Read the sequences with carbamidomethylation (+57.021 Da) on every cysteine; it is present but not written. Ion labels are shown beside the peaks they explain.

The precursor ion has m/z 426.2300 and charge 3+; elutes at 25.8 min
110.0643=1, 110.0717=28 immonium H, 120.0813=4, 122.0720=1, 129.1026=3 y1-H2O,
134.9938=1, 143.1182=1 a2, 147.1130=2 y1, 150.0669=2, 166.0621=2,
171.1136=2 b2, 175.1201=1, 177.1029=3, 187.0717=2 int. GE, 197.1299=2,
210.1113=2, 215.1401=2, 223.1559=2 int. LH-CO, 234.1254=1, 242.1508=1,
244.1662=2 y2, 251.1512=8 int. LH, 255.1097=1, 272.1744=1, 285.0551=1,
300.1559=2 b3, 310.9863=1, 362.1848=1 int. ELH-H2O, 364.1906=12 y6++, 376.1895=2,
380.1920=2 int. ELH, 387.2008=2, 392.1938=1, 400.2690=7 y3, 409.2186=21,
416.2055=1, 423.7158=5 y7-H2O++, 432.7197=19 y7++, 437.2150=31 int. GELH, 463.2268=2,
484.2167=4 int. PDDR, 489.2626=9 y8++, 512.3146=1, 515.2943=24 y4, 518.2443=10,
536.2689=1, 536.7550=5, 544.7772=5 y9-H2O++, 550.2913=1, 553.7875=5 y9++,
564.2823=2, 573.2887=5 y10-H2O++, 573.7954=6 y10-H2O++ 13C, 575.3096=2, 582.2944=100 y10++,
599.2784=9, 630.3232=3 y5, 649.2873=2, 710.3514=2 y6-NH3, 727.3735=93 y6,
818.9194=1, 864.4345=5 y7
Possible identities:
1. IGELHPDDRPK, probability 90%
Theoretical neutral mass: 1275.6571 Da; Cleavages seen: 10 of 10; Species: Homo sapiens; Neutral mass: 1275.668 Da; Order not shown by the fragments: none

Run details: Biological source: Homo sapiens. Fragmented by HCD.